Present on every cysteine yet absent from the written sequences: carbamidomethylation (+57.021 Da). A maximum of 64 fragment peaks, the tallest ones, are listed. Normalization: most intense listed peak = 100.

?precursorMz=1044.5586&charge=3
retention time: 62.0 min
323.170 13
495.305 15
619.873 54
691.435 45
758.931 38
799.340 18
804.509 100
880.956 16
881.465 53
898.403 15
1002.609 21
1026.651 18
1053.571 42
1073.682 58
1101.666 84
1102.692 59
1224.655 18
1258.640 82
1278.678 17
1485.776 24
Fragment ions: [(495.305, "b4"), (619.873, "b11²⁺"), (691.435, "b6"), (804.509, "b7"), (880.956, "b16²⁺"), (1002.609, "b9"), (1073.682, "a10"), (1101.666, "b10"), (1258.640, "y11"), (1485.776, "y14")]
Peptide matches:
  RQPIPVLPTVHYNMGGIPTNYHGEVLTK	highly likely
Mods: none | Explained intensity: 63% | Bond coverage: 9 of 27 | Measured neutral mass: 3130.654 Da | Order not fixed by the main ion series: R1-I4, P5-V6, P8-T9, Y12-M14, P18-K28

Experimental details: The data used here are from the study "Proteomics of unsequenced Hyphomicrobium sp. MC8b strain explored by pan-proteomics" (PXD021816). The sample was sourced from Hyphomicrobium sp. MC8b. Conditions of this sample: strain: MC8b; material: cells; medium: mineral minimal medium; time: exponential phase; genome: PRJEB40967. Proteins were proteolysed with trypsin. Data were collected on Q Exactive HF.